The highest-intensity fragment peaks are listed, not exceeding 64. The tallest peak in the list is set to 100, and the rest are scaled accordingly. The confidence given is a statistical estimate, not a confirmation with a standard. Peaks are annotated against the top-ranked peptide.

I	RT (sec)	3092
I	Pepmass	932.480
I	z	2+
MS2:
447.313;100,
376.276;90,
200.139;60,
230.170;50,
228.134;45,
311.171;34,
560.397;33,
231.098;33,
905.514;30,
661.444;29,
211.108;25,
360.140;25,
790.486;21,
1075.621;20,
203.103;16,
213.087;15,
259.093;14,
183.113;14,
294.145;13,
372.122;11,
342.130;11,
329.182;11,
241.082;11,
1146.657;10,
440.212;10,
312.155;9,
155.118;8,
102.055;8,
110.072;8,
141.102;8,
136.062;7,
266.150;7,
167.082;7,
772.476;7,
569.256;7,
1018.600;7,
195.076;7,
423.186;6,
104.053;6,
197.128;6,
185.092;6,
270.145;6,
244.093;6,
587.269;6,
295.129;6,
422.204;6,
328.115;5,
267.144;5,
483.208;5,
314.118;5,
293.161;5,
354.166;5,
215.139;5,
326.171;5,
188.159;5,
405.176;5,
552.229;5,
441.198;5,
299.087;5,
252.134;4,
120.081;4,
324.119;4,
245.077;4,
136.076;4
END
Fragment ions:
376.276  y1 +K(+229.16)
447.313  y2 +A
560.397  y3 +I
661.444  y4 +T
790.486  y5 +E
905.514  y6 +D
1018.600  y7 +L
1075.621  y8 +G
1146.657  y9 +A
228.134  b2 +NL
329.182  b3 +T
587.269  b5 +EE
772.476  y5-H2O
211.108  b2-NH3
311.171  b3-H2O
312.155  b3-NH3
440.212  b4-H2O
441.198  b4-NH3
569.256  b5-H2O
200.139  a2
197.128  int LT-H2O
203.103  int TE-CO
213.087  int TE-H2O
215.139  int LT
231.098  int TE
241.082  int EE-H2O
245.077  int DE
259.093  int EE
342.130  int TEE-H2O
360.140  int TEE
102.055  imm. E
104.053  imm. M
230.170  intact tag
Match: NLTEEMAGLDETIAK(+229.16)
Confidence: very strong, 99%
Other candidates: none
PTMs: a TMT 6/10/11-plex tag on K15; Bond coverage: 12 of 14; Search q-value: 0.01; Measured neutral mass: 1862.945 Da; Residues the ladder does not order: N1-L2

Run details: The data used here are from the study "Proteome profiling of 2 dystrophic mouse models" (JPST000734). Organism of origin: Mus musculus. Conditions of this sample: strain: C57BL/6 background; material: tibialis anterior muscle; health: mixed: healthy and Duchenne muscular dystrophy models; time: 80 weeks of age; multiplexed genotypes: wild type, mdx, mdx52 (3 mice each); fraction: IEF fraction 16. Peptides were produced with trypsin as the protease. Instrument = Q Exactive; fragmentation = HCD.